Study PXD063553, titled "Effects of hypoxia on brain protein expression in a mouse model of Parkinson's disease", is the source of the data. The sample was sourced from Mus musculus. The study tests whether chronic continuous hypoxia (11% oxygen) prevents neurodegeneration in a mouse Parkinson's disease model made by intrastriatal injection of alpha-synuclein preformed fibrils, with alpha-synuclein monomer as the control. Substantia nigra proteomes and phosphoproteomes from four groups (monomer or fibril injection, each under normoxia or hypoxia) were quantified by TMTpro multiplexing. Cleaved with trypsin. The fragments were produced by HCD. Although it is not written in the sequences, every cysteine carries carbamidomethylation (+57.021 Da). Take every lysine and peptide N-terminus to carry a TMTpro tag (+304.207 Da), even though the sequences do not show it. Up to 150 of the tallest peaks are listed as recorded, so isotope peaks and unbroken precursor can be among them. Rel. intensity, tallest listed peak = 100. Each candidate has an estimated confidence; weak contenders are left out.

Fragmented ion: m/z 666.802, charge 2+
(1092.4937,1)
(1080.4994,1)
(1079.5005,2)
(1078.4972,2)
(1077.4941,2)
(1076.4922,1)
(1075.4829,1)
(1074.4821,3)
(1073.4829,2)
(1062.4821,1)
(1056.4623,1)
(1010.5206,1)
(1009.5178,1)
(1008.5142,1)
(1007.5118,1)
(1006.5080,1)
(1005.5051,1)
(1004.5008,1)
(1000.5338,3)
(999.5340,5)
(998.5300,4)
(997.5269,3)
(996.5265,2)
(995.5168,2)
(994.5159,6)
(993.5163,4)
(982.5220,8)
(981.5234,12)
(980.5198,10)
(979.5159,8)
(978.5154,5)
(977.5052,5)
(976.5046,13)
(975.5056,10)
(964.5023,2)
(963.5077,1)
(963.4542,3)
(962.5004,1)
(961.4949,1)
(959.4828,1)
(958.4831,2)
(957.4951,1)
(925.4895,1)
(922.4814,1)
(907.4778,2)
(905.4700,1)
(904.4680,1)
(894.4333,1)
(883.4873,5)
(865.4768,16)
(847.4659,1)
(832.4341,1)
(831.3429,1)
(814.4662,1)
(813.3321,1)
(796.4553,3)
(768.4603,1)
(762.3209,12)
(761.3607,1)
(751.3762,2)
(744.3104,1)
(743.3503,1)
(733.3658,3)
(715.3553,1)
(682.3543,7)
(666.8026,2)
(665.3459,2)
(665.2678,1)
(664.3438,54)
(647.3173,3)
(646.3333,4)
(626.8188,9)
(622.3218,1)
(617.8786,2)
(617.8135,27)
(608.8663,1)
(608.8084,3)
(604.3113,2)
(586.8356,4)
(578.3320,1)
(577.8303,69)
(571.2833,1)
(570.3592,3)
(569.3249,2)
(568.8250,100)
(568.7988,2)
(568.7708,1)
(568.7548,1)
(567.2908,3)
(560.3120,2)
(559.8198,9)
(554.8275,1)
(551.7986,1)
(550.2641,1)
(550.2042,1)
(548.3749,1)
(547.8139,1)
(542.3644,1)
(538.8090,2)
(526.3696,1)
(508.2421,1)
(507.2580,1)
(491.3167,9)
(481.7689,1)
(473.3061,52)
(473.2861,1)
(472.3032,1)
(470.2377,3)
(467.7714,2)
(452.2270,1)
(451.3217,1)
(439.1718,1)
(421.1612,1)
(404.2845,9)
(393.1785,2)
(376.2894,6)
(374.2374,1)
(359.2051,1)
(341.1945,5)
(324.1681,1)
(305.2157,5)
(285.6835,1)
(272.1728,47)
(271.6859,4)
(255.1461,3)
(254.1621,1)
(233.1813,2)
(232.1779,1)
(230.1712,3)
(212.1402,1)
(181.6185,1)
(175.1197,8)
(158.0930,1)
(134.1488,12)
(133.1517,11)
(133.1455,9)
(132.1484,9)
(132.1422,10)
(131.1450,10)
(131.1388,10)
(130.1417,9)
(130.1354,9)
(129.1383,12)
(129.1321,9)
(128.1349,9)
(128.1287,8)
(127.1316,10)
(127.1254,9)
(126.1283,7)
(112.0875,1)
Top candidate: VS[Phospho]PPES[Phospho]PR
Est. probability: 0.99
PTMs: phosphorylation on S2 and phosphorylation on S6 | Calculated monoisotopic mass: 1331.5848 Da | Cleavages seen: 5 of 7 | Order not fixed by the main ion series: P3-E5
Fragment matches:
Imm-R-NH3	112.0875
tag reporter	126.1283
tag reporter	127.1254
tag reporter	127.1316
tag reporter	128.1287
tag reporter	128.1349
tag reporter	129.1321
tag reporter	129.1383
tag reporter	130.1354
tag reporter	130.1417
tag reporter	131.1388
tag reporter	131.1450
tag reporter	132.1422
tag reporter	132.1484
tag reporter	133.1455
tag reporter	133.1517
tag reporter	134.1488
y1-NH3	158.0930
y1	175.1197
y2-H2O	254.1621
y2-NH3	255.1461
y2	272.1728
tag ion	305.2157
y3-H3PO4	341.1945
a1	376.2894
b1	404.2845
y3-H2O	421.1612
y3	439.1718
y4-H3PO4	470.2377
b2-H3PO4	473.3061
y4-H2O	550.2042
y5-H3PO4	567.2908
b3-H3PO4	570.3592
b2	571.2833
p-H3PO4++	617.8135
y6-H3PO4	664.3438
y6-H3PO4 isotope	665.3459
p++	666.8026
y6-H2O	744.3104
y6	762.3209
b5-H3PO4	796.4553
y7-H3PO4	831.3429
b5	894.4333
b6-H3PO4	963.4542